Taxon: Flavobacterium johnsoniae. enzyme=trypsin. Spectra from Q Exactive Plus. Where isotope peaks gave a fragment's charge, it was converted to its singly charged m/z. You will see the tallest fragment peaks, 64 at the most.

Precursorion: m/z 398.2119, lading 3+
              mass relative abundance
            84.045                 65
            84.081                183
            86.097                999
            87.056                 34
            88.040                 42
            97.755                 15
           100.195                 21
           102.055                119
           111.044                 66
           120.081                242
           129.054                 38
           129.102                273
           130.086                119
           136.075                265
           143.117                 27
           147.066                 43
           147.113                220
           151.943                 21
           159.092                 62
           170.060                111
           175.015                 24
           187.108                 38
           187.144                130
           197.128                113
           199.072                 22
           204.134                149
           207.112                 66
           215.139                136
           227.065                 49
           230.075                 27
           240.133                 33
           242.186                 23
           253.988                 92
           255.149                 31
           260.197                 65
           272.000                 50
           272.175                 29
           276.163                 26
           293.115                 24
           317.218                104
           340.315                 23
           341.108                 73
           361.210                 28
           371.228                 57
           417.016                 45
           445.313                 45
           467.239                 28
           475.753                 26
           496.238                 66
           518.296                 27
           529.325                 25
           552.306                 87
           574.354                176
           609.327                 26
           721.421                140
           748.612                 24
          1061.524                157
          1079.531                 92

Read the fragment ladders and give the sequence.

Precursor at m/z 398.2119 and 3+, hence neutral mass 1191.614 Da.

Start at 19.018 (water plus a proton) and follow the y series from the C-terminus:
y1 147.113: +128.095 = K
y2 204.134: +57.021 = G
y3 317.218: +113.084 = L/I
y4 445.313: +128.095 = K
y5 574.354: +129.041 = E
y6 721.421: +147.067 = F
y 1079.531: +358.110 = a stretch of undetermined residues
Gap between the last y ion and the whole peptide (MH+): 113.09 = L/I

That gives L<358.110>FEKLGK; these steps do not settle the rest. Any L could be I.

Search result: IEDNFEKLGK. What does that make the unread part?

358.110 = EDN (calculated 358.112)
The whole peptide comes to 1191.614 Da, against 1191.614 measured.

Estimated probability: 0.99
Marked peaks: 147.113 y1 | 204.134 y2 | 317.218 y3 | 445.313 y4 | 574.354 y5 | 721.421 y6 | 361.210 y6++ | 475.753 y8++ | 1079.531 y9 | 129.102 y1-H2O | 130.086 y1-NH3 | 187.108 y2-NH3 | 467.239 y8-NH3++ | 1061.524 y9-H2O | 215.139 a2 | 230.075 int. DN | 242.186 int. KL | 371.228 int. EKL | 518.296 int. FEKL | 84.045 E-H2O immonium | 84.081 K-NH3 immonium | 86.097 L/I immonium | 87.056 N immonium | 88.040 D immonium | 102.055 E immonium | 120.081 F immonium